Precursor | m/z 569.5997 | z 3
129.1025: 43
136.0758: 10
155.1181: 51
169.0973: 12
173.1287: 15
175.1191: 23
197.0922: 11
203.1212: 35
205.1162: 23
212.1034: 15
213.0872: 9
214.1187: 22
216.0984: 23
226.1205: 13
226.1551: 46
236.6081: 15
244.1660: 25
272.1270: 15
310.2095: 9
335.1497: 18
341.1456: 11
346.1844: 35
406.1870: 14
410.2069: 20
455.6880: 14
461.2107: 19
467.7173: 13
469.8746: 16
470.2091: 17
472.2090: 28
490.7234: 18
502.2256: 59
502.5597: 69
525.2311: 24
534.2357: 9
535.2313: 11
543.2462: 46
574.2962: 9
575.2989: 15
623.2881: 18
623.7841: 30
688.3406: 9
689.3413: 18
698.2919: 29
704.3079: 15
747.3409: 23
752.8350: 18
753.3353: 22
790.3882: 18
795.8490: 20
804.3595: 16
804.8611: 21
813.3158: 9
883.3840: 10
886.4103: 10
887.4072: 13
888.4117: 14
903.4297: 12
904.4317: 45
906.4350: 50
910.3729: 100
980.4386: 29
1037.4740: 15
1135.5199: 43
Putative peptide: VNTEQPKPDYEAC(cam)R (confident)
Modifications: carbamidomethylation on C13
Chemical formula: C71H111N21O26S
Calculated mass: 1705.7730 Da
Matched intensity: 29%
Bonds covered: 10 of 13
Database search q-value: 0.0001
Assignments:
* 136.0758 = immonium Y
* 175.1191 = y1
* 197.0922 = b2-17
* 214.1187 = b2
* 335.1497 = y2
* 406.1870 = y3
* 455.6880 = y7^2
* 535.2313 = y4
* 623.2881 = y10-18^2
* 623.7841 = y10-17^2
* 698.2919 = y5
* 747.3409 = y12^2
* 795.8490 = y13-17^2
* 804.3595 = y13^2
* 804.8611 = y13^2+i
* 813.3158 = y6
* 910.3729 = y7
* 1135.5199 = y9

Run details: The protease used was trypsin. Peptides were fragmented with HCD.